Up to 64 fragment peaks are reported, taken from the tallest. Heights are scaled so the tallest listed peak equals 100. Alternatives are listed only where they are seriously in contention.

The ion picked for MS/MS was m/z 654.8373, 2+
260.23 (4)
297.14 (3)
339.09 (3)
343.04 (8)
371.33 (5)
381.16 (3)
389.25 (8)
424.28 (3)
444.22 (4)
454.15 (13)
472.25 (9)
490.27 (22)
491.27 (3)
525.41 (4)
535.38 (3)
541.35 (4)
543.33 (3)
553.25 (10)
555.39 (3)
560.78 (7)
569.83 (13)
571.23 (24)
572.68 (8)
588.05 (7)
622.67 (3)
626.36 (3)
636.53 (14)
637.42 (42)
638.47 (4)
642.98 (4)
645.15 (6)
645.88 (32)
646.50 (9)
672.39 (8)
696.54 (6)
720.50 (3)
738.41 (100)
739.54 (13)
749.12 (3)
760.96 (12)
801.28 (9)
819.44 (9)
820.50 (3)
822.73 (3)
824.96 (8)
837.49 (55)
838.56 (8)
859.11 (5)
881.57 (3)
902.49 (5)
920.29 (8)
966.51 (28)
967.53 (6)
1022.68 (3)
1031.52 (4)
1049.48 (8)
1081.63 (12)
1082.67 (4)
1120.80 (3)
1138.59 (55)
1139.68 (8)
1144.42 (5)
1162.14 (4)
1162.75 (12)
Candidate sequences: {"GLGDEVTFTEIK": 0.99}
Modified residues: none
Calculated mass: 1307.6609 Da
Error: -0.6 ppm
Explained intensity: 76%
Neutral mass: 1307.660 Da
Specificity: one end was not made by the enzyme
Order not shown by the fragments: I11-K12
Labelled peaks:
y2: 260.23
b4: 343.04
y3-H2O: 371.33
y3: 389.25
a5: 444.22
b5-H2O: 454.15
b5: 472.25
y4: 490.27
y4 13C: 491.27
y9++: 541.35
a6: 543.33
b6-H2O: 553.25
y10++: 569.83
b6: 571.23
y11++: 626.36
y5: 637.42
y5 13C: 638.47
precursor-H2O++: 645.88
b7: 672.39
y6-H2O: 720.50
y6: 738.41
y6 13C: 739.54
b8: 819.44
y7: 837.49
y7 13C: 838.56
b9-H2O: 902.49
y8: 966.51
y8 13C: 967.53
b10-H2O: 1031.52
b10: 1049.48
y9: 1081.63
y9 13C: 1082.67
y10: 1138.59
y10 13C: 1139.68

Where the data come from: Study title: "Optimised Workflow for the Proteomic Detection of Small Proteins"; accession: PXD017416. Biological source: Bacillus subtilis subsp. subtilis str. 168. Sample conditions: strain: 168 trp+; material: cells (intracellular proteins); extract: Lys-C digest; method: LTQ Orbitrap Elite, CID. The experiment used CID for fragmentation. Low-resolution MS/MS; allow 0.5 m/z on fragment masses.